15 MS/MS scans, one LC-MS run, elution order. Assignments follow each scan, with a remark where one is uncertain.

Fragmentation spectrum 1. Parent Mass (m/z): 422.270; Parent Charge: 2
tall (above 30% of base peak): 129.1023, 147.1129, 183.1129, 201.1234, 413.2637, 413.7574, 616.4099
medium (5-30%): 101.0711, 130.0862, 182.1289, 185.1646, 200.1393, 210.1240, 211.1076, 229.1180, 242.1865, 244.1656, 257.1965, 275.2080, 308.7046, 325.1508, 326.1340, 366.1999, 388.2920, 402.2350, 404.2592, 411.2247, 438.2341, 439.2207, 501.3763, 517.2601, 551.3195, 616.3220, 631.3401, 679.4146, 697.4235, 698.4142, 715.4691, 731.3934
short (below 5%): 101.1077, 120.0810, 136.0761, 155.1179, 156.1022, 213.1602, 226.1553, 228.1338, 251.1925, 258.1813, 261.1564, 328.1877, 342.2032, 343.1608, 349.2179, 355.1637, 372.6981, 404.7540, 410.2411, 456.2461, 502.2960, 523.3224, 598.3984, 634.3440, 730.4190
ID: QVDLLKK (0.99)
Elemental formula: C38H70N10O11; Cleavages seen: 6 of 6; Observed mass: 842.525 Da; Order taken from the database: none
Assigned peaks: a1 = 101.0711, K immonium = 101.1077, y1-18 = 129.1023, y1-17 = 130.0862, y1 = 147.1129, a2 = 200.1393, internal-DL-28 = 201.1234, b2-18 = 210.1240, b2-17 = 211.1076, b2 = 228.1338, internal-DL = 229.1180, internal-LK = 242.1865, y4(2+) = 251.1925, y2-18 = 257.1965, y2-17 = 258.1813, y2 = 275.2080, y5(2+) = 308.7046, b3-18 = 325.1508, b3-17 = 326.1340, internal-VDL = 328.1877, internal-DLL = 342.2032, b3 = 343.1608, b6(2+) = 349.2179, y3 = 388.2920, prec-18(2+) = 413.2637, prec-17(2+) = 413.7574, b4-18 = 438.2341, b4-17 = 439.2207, b4 = 456.2461, y4 = 501.3763, b5-18 = 551.3195, y5-18 = 598.3984, y5 = 616.4099, b6-18 = 679.4146, b6 = 697.4235, y6 = 715.4691

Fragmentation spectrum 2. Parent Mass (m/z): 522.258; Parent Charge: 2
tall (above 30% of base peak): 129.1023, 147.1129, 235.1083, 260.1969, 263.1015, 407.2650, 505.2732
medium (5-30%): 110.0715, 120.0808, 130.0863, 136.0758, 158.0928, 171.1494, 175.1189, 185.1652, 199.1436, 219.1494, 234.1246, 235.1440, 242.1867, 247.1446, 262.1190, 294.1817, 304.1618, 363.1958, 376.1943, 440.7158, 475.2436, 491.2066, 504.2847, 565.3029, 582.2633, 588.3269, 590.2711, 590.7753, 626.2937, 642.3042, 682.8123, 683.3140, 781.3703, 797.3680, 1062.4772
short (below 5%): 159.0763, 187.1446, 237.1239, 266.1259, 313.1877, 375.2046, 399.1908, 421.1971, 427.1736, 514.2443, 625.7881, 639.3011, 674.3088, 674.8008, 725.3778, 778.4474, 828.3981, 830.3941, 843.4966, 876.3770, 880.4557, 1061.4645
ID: FVSAAFHQH (0.50); YVDTPYGTK (0.10)
The evidence is split between these peptides.
Observed mass: 1042.501 Da
Assigned peaks (top candidate): H immonium = 110.0715, F immonium = 120.0808, a2 = 219.1494, b2 = 247.1446, y2-18 = 266.1259, y7(2+) = 399.1908, y3 = 421.1971, y5 = 639.3011, y7 = 797.3680

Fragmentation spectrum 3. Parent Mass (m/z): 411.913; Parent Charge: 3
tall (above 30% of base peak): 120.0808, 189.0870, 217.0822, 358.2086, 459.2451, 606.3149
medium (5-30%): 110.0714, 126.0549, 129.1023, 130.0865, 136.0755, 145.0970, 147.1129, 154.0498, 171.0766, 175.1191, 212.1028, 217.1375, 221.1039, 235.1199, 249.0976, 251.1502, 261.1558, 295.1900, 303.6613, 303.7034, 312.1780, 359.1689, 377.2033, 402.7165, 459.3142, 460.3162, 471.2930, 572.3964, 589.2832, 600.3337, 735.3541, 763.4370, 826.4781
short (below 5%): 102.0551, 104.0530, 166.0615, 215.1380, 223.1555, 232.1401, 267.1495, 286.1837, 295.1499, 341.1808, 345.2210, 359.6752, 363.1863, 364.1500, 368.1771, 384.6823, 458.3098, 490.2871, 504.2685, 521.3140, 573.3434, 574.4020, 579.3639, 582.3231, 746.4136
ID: KKYTIEIPNK (0.99)
Elemental formula: C57H96N14O16; Cleavages seen: 7 of 9; Observed mass: 1232.717 Da; Order taken from the database: Y3-T4
Assigned peaks: E immonium = 102.0551, b2(2+) = 129.1023, y1-17 = 130.0865, Y immonium = 136.0755, y1 = 147.1129, y2 = 261.1558, y3-17 = 341.1808, y3 = 358.2086, y4 = 471.2930, b4 = 521.3140, y5-18 = 582.3231, y5 = 600.3337, b6-17 = 746.4136, b6 = 763.4370

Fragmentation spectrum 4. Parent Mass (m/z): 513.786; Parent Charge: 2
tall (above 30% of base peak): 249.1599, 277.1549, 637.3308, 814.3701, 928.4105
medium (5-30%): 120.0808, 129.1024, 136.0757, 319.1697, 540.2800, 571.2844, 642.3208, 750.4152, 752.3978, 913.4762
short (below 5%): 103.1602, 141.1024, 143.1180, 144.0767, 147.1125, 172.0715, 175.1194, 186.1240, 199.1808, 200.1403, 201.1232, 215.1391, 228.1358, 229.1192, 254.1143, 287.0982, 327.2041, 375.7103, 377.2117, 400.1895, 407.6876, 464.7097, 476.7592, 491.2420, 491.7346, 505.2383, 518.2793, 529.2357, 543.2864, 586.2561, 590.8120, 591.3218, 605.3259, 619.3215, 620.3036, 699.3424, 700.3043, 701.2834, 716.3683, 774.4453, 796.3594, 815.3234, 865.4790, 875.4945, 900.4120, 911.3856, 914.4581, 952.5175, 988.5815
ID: IYIPYTTR (0.99)
Elemental formula: C49H75N11O13; Cleavages seen: 6 of 7; Observed mass: 1025.557 Da; Order taken from the database: none
Assigned peaks: Y immonium = 136.0757, y1 = 175.1194, a2 = 249.1599, b2 = 277.1549, y5(2+) = 319.1697, y6(2+) = 375.7103, y3 = 377.2117, y4 = 540.2800, y5-18 = 619.3215, y5-17 = 620.3036, y5 = 637.3308, y6 = 750.4152, y7 = 913.4762

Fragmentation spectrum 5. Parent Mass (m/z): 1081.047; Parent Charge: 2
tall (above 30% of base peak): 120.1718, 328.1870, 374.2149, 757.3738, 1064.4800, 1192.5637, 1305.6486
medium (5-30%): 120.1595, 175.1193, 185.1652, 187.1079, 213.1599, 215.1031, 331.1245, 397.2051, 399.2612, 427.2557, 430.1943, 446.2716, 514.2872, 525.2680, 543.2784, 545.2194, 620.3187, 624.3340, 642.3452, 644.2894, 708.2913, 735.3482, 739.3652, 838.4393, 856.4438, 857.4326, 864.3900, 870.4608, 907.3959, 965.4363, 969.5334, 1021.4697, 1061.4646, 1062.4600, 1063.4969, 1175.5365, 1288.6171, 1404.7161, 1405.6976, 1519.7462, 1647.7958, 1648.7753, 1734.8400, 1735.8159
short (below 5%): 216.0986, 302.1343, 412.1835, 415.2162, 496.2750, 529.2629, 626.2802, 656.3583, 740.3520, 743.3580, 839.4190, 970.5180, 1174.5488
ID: LVDVSQDVIINTEDC[+71.0371]GTLR (0.90)
Observed mass: 2160.079 Da
Assigned peaks: y1 = 175.1193, a2 = 185.1652, internal-VS = 187.1079, b2 = 213.1599, internal-VD = 215.1031, internal-SQ = 216.0986, internal-DVS = 302.1343, b3 = 328.1870, internal-SQD = 331.1245, a4 = 399.2612, b4 = 427.2557, internal-DVSQ = 430.1943, y4 = 446.2716, b5-18 = 496.2750, b5 = 514.2872, y5 = 620.3187, b6-18 = 624.3340, b6 = 642.3452, y6 = 735.3482, b7-18 = 739.3652, b7-17 = 740.3520, b7 = 757.3738, b8-18 = 838.4393, b8-17 = 839.4190, b8 = 856.4438, y7 = 864.3900, y8 = 965.4363, b9 = 969.5334, y9-18 = 1061.4646, y9-17 = 1062.4600, y10-18 = 1174.5488, y10-17 = 1175.5365, y10 = 1192.5637, y11-17 = 1288.6171, y11 = 1305.6486, y12 = 1404.7161, y13 = 1519.7462, y14 = 1647.7958, y15 = 1734.8400

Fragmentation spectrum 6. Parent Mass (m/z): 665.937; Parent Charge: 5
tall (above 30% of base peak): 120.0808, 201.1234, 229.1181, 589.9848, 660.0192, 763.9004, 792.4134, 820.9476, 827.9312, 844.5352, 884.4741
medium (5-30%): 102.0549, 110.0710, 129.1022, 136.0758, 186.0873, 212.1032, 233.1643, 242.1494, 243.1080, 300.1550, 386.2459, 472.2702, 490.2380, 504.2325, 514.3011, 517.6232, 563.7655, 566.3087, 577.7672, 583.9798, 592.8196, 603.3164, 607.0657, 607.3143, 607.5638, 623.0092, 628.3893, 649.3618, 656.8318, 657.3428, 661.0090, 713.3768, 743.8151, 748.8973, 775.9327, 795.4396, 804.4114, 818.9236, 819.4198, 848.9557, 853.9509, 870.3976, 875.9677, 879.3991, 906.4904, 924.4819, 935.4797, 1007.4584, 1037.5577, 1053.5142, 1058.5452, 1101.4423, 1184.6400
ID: EGGFQHNSDFKEQVTAPGLVFIEGGTFTKGK (0.60)
Observed mass: 3324.649 Da
Assigned peaks: a1 = 102.0549, H immonium = 110.0710, F immonium = 120.0808, y1-18 = 129.1022, y15(3+) = 517.6232, y11(2+) = 592.8196, b13-18(2+) = 743.8151, y15(2+) = 775.9327, y8 = 795.4396, b16-18(2+) = 879.3991, y9 = 924.4819, y10 = 1037.5577, b10-18 = 1101.4423, y11 = 1184.6400

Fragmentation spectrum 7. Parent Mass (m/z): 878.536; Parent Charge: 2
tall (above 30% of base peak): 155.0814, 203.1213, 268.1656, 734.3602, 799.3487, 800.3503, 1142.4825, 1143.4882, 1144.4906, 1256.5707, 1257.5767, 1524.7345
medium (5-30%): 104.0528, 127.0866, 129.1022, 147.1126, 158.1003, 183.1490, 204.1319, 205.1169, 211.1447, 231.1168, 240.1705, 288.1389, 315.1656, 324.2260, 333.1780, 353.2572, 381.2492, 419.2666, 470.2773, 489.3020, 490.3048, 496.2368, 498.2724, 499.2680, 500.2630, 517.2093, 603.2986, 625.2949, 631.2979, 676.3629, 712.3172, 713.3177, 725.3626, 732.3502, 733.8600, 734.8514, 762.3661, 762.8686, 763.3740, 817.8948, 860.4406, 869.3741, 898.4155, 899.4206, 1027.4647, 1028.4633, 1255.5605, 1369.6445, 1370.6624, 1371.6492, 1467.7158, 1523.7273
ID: KAVALSDEGKTVLALLK (0.60)
Observed mass: 1755.057 Da
Assigned peaks: y1-18 = 129.1022, y1 = 147.1126

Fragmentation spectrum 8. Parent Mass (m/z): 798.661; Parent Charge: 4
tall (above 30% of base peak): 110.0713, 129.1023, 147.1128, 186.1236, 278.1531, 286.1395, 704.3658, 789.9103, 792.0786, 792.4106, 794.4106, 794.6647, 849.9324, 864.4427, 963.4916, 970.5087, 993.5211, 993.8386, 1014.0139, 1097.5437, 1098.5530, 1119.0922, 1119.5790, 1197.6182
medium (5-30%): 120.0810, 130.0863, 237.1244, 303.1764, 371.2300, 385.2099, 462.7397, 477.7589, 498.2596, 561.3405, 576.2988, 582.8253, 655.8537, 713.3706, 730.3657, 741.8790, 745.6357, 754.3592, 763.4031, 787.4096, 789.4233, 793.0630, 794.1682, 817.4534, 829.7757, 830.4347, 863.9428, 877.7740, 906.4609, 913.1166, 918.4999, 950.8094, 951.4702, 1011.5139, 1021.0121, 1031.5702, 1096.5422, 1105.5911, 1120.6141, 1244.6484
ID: NVKIC[+71.0371]ASHAGVTLGEDGATHQILEDIGLMK (0.90)
Observed mass: 3190.615 Da
Assigned peaks: H immonium = 110.0713, y1-18 = 129.1023, y1-17 = 130.0863, y1 = 147.1128, a2 = 186.1236, y2 = 278.1531, internal-DIG = 286.1395, internal-GVTL = 371.2300, b7-18(2+) = 385.2099, b8(2+) = 462.7397, b9(2+) = 498.2596, y5 = 561.3405, b11(2+) = 576.2988, y14(2+) = 763.4031, b7 = 787.4096, prec-18(4+) = 794.1682, prec-17(4+) = 794.4106, prec-17(4+) 13C = 794.6647, b25(3+) = 877.7740, b8-18 = 906.4609, y26(3+) = 913.1166, y8 = 918.4999, y27(3+) = 950.8094, y18(2+) = 970.5087, y28(3+) = 993.5211, y19(2+) = 1021.0121, y9 = 1031.5702

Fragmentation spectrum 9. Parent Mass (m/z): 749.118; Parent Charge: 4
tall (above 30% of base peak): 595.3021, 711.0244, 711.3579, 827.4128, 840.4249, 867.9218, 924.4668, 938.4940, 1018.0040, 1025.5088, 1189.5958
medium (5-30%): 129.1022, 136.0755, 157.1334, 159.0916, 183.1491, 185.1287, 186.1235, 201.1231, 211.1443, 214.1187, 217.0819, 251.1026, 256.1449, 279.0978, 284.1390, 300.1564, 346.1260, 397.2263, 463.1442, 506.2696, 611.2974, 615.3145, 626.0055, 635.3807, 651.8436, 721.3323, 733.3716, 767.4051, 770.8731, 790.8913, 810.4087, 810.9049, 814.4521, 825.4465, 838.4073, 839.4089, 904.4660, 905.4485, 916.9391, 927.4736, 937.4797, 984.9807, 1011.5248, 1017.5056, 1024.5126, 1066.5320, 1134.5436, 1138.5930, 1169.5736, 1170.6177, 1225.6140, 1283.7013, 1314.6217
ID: TDEIRPIWC[+71.0371]EVDYLPSTHGSSIFTR (0.90)
Observed mass: 2992.443 Da
Assigned peaks: Y immonium = 136.0755, W immonium = 159.0916, b2 = 217.0819, b3 = 346.1260, internal-PIW = 397.2263, b8(2+) = 506.2696, y11(2+) = 595.3021, b5 = 615.3145, y12(2+) = 651.8436, y13(2+) = 733.3716, y7 = 767.4051, y14(2+) = 790.8913, b7 = 825.4465, y15(2+) = 840.4249, y8 = 904.4660, b8 = 1011.5248, y11 = 1189.5958, b10 = 1314.6217

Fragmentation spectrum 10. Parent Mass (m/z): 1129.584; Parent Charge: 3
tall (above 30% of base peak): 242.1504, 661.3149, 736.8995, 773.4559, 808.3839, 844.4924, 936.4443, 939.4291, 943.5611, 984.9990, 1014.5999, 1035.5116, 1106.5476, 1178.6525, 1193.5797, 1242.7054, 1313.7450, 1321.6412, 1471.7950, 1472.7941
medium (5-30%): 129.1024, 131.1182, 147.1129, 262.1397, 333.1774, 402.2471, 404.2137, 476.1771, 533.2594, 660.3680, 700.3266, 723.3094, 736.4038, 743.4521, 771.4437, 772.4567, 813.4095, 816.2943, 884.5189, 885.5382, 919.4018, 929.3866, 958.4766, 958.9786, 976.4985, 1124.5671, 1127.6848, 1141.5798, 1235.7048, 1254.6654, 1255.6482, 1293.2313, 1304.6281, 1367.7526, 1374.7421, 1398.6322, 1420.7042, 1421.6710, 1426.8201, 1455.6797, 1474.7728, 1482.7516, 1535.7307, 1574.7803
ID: DGASYFYDIPSKTQTKIPGQDAFIILDNIR (0.60)
Observed mass: 3385.730 Da
Assigned peaks: y3 = 402.2471, b5-18 = 476.1771, y13(2+) = 736.4038, y13(2+) 13C = 736.8995, y6 = 743.4521, b17(2+) = 958.4766, b17(2+) 13C = 958.9786, b19(2+) = 1035.5116, y12 = 1374.7421, y13 = 1471.7950, y13 13C = 1472.7941
Likely also present: SGETEDNTIADLAVALNTGQIK/2 at m/z 1130.57, with y1 = 147.1129, y6 = 660.3680, y7 = 773.4559, y8 = 844.4924, y9 = 943.5611, y10 = 1014.5999, y11 = 1127.6848, y12 = 1242.7054, y13 = 1313.7450

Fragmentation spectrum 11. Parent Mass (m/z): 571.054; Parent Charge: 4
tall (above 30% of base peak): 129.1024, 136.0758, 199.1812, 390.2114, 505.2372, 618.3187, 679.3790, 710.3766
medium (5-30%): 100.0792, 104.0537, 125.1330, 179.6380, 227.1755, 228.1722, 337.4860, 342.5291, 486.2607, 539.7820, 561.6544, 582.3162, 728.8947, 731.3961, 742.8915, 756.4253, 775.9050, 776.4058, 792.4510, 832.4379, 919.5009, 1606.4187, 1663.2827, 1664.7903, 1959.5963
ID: VKLDEIDHQILDMLIDNTR (0.90)
Elemental formula: C98H165N27O33S; Cleavages seen: 7 of 18; Observed mass: 2280.187 Da; Order taken from the database: V1-K2, L3-Q9, I10-D12, N17-R19
Assigned peaks: M immonium = 104.0537, internal-IL-28 = 199.1812, internal-IL = 227.1755, b2 = 228.1722, y3 = 390.2114, y4 = 505.2372, b9(2+) = 539.7820, y5 = 618.3187, b12(2+) = 710.3766, y6 = 731.3961, b13(2+) = 775.9050, b13(2+) 13C = 776.4058, b14(2+) = 832.4379

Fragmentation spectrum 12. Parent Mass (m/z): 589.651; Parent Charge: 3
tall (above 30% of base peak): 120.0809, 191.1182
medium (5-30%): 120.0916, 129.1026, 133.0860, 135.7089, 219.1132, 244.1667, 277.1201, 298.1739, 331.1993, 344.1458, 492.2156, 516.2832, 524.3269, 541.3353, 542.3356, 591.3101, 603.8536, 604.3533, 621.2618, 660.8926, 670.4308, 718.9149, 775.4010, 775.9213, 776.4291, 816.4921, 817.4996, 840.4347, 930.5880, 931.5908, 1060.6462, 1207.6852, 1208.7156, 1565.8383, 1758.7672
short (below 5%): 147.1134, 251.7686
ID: AFDDIFEIFKPISPK (0.90)
Elemental formula: C86H127N17O23; Cleavages seen: 6 of 14; Observed mass: 1765.931 Da; Order taken from the database: A1-F2, D3-I8, F9-K10, P11-I12
Assigned peaks: F immonium = 120.0809, y1-18 = 129.1026, y1 = 147.1134, a2 = 191.1182, b2 = 219.1132, y2 = 244.1667, internal-FE = 277.1201, y3 = 331.1993, internal-DDI = 344.1458, y5 = 541.3353, y7 = 816.4921

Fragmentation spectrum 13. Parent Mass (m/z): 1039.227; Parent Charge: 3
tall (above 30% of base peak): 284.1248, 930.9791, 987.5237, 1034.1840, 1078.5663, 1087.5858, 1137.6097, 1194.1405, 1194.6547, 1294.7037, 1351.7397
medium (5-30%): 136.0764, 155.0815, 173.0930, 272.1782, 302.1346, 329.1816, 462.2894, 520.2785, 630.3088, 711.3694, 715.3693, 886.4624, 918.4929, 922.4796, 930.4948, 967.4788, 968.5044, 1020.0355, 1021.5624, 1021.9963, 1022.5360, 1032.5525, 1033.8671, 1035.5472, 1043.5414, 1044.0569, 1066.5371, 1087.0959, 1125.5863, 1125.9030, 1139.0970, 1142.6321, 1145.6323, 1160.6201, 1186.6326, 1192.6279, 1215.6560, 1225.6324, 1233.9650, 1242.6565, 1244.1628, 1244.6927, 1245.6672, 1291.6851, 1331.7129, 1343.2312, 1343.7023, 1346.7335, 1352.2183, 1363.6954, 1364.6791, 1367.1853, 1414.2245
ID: ATELNTVLTSLIANDDLSVLNGNKVMEIK (0.90)
Elemental formula: C134H231N35O47S; Cleavages seen: 13 of 28; Observed mass: 3114.659 Da; Order taken from the database: A1-T2, L4-T6, S10-I12, A13-L17, G22-V25, M26-K29
Assigned peaks: b2-18 = 155.0815, b2 = 173.0930, b3-18 = 284.1248, b3 = 302.1346, internal-LNT = 329.1816, y4 = 520.2785, b6 = 630.3088, b7-18 = 711.3694, y16-17(2+) = 886.4624, y8 = 918.4929, y17(2+) = 930.4948, y9 = 1032.5525, y20-17(2+) = 1078.5663, y20(2+) = 1087.0959, y21(2+) = 1137.6097, y10 = 1145.6323, y22(2+) = 1194.1405, y11 = 1244.6927, y12 = 1331.7129

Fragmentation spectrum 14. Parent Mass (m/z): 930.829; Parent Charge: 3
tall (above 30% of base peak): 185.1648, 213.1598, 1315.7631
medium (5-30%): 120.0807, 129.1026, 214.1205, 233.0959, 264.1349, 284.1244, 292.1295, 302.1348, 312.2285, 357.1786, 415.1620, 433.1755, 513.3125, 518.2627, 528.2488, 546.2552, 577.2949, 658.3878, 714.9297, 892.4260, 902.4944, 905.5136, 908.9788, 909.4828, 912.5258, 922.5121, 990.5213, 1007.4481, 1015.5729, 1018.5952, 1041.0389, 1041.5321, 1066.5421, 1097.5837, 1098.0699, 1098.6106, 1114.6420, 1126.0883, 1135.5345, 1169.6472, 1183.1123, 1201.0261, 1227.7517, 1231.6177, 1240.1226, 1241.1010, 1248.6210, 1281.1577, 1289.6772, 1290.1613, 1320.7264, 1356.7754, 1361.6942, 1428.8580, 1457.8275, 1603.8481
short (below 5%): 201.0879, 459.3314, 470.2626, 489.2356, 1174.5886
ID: IVVNNGLTYNVELLLKDWENNTTK (0.99)
Elemental formula: C125H200N32O40; Cleavages seen: 15 of 23; Observed mass: 2789.465 Da; Order taken from the database: I1-V2, N10-V11, E12-L13, W18-E19, N20-K24
Assigned peaks: y1-18 = 129.1026, a2 = 185.1648, b2 = 213.1598, b3 = 312.2285, y5 = 577.2949, y7 = 892.4260, y15(2+) = 908.9788, y15(2+) 13C = 909.4828, y16(2+) = 990.5213, y8 = 1007.4481, y17(2+) = 1041.0389, y17(2+) 13C = 1041.5321, y18(2+) = 1097.5837, y19(2+) = 1126.0883, y9 = 1135.5345, b11-18 = 1169.6472, y20-17(2+) = 1174.5886, y20(2+) = 1183.1123, y10-17 = 1231.6177, y21(2+) = 1240.1226, y10 = 1248.6210, y22-17(2+) = 1281.1577, y22(2+) = 1289.6772, y11 = 1361.6942, y13 = 1603.8481

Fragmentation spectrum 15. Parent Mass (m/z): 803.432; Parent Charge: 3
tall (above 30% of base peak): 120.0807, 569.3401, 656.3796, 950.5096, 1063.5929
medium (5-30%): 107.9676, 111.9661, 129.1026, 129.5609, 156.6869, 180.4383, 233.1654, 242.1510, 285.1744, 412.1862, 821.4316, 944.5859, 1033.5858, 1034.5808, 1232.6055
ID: LFGIASTMPEANIIFFSPPSIR (0.90)
Elemental formula: C113H174N26O30S; Cleavages seen: 6 of 21; Observed mass: 2407.274 Da; Order taken from the database: L1-M8, P9-N12, P18-R22
Assigned peaks: F immonium = 120.0807, a2 = 233.1654, internal-GIA = 242.1510, y5(2+) = 285.1744, internal-PEAN = 412.1862, y5 = 569.3401, y6 = 656.3796, b8 = 821.4316, y8 = 950.5096, y9 = 1063.5929, b12 = 1232.6055

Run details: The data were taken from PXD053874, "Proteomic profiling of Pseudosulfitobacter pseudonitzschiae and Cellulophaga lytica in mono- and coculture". The study's record names Cellulophaga lytica and Pseudosulfitobacter pseudonitzschiae. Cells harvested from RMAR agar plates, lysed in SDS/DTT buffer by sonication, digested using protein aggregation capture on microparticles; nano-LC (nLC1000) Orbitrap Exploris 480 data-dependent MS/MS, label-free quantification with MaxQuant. Conditions of this sample: material: cells from agar colonies; medium: RMAR agar (1.2% agar). Protein digestion was performed with trypsin. Spectra were acquired by HCD fragmentation; the instrument was Orbitrap Exploris 480.